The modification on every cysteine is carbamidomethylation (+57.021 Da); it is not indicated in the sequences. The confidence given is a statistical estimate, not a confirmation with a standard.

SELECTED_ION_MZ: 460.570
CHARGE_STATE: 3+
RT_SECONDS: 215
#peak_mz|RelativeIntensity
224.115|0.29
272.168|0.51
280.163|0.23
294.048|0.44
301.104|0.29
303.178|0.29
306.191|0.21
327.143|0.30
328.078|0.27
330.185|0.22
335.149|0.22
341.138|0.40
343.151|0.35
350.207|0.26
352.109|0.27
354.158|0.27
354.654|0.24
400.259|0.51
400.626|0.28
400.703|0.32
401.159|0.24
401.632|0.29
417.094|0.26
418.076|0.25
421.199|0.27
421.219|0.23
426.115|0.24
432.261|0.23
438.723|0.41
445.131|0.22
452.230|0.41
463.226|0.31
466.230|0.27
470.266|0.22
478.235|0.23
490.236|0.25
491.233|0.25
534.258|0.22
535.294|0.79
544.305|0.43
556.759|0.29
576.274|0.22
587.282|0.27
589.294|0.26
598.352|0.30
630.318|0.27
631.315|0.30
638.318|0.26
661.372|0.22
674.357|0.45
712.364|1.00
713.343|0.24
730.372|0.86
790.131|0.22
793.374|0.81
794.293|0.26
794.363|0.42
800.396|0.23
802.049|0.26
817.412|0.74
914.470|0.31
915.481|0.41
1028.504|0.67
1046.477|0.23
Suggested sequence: LTHNPSGEGSKPR (prob. 0.99)
Modifications: none
Theoretical neutral mass: 1378.6953 Da
Explained intensity: 29%
Backbone bonds with an ion: 7 of 12
Cleavage: one end was not made by the enzyme
Order taken from the database: L1-H3, G7-E8, G9-S10, P12-R13
Labelled peaks: y2 at 272.17 | y3 at 400.26 | y5 at 544.31 | y7 at 730.37 | y8 at 817.41 | y9 at 914.47 | y10 at 1028.50 | b4 at 466.23 | y4-NH3 at 470.27 | y7-H2O at 712.36 | y7-NH3 at 713.34 | y8-NH3 at 800.40 | y8-NH3++ at 400.70

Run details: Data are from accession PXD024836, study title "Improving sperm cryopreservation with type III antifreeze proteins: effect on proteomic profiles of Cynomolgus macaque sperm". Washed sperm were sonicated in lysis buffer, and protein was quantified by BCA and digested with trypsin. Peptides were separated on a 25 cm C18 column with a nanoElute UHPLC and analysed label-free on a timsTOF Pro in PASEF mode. Sample details: organism: Macaca fascicularis; material: sperm. Proteins were subjected to digestion with trypsin. The experiment used timsTOF Pro as its mass spectrometer.